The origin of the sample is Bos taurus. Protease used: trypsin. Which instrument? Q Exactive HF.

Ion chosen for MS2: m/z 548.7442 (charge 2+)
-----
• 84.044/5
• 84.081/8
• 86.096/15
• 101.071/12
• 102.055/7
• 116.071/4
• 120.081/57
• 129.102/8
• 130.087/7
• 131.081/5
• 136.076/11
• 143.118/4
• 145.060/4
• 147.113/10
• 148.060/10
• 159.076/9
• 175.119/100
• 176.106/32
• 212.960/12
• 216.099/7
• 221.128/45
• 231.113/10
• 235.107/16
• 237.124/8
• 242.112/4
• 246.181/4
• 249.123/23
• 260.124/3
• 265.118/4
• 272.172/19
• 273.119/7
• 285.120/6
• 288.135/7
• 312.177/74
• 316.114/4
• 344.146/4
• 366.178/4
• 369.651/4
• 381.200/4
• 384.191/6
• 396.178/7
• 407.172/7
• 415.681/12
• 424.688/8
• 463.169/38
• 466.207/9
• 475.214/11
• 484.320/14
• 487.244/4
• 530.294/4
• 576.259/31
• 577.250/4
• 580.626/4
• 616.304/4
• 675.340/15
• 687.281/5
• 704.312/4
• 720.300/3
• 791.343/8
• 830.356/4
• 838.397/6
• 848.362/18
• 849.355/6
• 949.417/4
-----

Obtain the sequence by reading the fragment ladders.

Converting the precursor at m/z 548.7442 (2+) to neutral mass gives 1095.474 Da.

y ions read from the C-terminal end; the starting point is water plus a proton (19.018):
y1 175.119: +156.101 = R
y2 312.177: +137.058 = H
y3 463.169: +150.992 = C(+47.98)
y4 576.259: +113.090 = L/I
y5 704.312: +128.053 = Q
y6 791.343: +87.031 = S
y7 848.362: +57.019 = G
y8 949.417: +101.055 = T
Taking the last y ion from MH+ leaves 147.06 = F

Peptide: FTGSQIC[Trioxidation]HR | calculated mass: 1095.477 Da. The ladders do not distinguish L from I.

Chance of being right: 0.90
Peak identities:
imm(Q-17) 84.044
imm(L/I) 86.096
imm(Q) 101.071
imm(F) 120.081
internal-TG-28 131.081
internal-GS 145.060
internal-TG 159.076
y1 175.119
internal-SQ 216.099
a2 221.128
b2-18 231.113
b2 249.123
internal-GSQ 273.119
b3-18 288.135
y2 312.177
y5-17^2 344.146
y6^2 396.178
y7-18^2 415.681
y7^2 424.688
y3 463.169
y8-18^2 466.207
y8^2 475.214
y4 576.259
b6-18 616.304
y5-17 687.281
y5 704.312
y6 791.343
y7-18 830.356
y7 848.362
y8 949.417